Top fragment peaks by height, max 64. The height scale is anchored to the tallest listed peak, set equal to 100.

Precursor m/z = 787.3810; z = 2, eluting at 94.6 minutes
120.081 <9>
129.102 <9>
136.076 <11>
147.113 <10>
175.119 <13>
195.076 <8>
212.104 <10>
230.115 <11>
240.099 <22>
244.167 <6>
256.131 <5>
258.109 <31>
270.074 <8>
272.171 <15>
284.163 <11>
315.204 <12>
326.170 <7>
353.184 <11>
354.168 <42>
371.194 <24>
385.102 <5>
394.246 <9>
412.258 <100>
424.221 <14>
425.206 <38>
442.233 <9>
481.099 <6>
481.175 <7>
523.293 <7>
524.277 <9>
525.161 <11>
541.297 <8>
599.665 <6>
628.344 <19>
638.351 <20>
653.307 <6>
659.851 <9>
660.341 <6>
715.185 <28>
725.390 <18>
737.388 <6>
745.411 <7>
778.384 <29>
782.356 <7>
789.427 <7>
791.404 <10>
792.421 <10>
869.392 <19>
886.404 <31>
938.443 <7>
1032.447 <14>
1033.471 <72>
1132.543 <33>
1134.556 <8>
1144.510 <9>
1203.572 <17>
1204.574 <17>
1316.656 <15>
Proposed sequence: QELAVFC[Carboxymethyl]SPEPPAK (confidence 0.99)
Calculated mass: 1572.7494 Da
Explained intensity: 68%
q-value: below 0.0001
Order taken from the database: Q1-E2, P12-A13
Ion assignments:
412.258 y_4
1033.471 b_9
354.168 b_3-NH3
425.206 b_4-NH3
1132.543 y_10
886.404 y_8
258.109 b_2
778.384 parent-H2O 2+
371.194 b_3
240.099 b_2-H2O
638.351 y_6
725.390 y_7
1204.574 y_11 isotope
1203.572 y_11
1316.656 y_12
424.221 b_4-H2O
315.204 y_3
230.115 a_2
353.184 b_3-H2O
147.113 y_1
120.081 imm. F
394.246 y_4-H2O
442.233 b_4
129.102 y_1-H2O
1144.510 b_10-H2O
524.277 b_5-NH3
541.297 b_5
523.293 b_5-H2O

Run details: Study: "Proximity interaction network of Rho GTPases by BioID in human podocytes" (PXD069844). Origin (species): Homo sapiens. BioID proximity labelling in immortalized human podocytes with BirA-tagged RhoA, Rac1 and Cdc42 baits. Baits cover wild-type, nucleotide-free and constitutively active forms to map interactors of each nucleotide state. The sample: material: immortalized podocytes, streptavidin pulldown; treatment: BioID bait Cdc42; genotype: wild type. The digestion used trypsin. Which instrument? Orbitrap Fusion.